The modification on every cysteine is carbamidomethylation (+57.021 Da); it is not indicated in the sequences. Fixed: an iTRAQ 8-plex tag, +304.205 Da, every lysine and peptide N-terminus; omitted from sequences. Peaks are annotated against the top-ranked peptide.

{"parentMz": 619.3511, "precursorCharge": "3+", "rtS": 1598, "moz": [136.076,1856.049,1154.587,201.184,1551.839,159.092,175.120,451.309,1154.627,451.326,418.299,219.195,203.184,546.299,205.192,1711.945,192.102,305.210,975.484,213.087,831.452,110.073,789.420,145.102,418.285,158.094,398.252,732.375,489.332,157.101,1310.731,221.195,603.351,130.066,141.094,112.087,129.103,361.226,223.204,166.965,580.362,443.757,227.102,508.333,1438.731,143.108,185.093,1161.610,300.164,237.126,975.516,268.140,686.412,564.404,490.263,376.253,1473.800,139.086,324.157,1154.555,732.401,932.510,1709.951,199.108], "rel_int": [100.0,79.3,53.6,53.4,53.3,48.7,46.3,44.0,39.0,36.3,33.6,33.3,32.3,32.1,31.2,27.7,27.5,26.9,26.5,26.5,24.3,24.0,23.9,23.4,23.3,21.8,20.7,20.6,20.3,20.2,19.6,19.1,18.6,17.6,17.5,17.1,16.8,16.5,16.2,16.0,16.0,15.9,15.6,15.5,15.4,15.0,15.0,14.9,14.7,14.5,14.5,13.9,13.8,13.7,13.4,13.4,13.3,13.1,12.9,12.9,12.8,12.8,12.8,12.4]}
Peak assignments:
m/z 175.12: y1
m/z 546.30: y6
m/z 732.38: y7
m/z 831.45: y8
m/z 1154.59: y11
m/z 1438.73: y14
m/z 418.30: b1
m/z 489.33: b2
m/z 1310.73: b9
m/z 158.09: y1-17
m/z 1856.05: precursor
m/z 324.16: int. PPE
m/z 112.09: imm(R-17)
m/z 159.09: imm(W)
m/z 305.21: intact tag
Peptide call: LAGRPPEVWAGSVGR (confidence 99%)
Mods: only the fixed ones
Theoretical neutral mass: 1855.0371 Da
Precursor error: -3.0 ppm
Matched intensity: 30%
Cleavages seen: 7 of 14
Protein: SH3 domain-containing protein (MIA3, A0ABI7W3I9)
Protein positions: 78-92
Neutral mass: 1855.031 Da

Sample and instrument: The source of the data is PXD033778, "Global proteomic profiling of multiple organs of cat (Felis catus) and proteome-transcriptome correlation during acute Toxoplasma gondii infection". Sampled organism(s): Felis catus. The sample: time: 7 days post-infection. Proteolysis: trypsin. Spectra were acquired on TripleTOF 5600.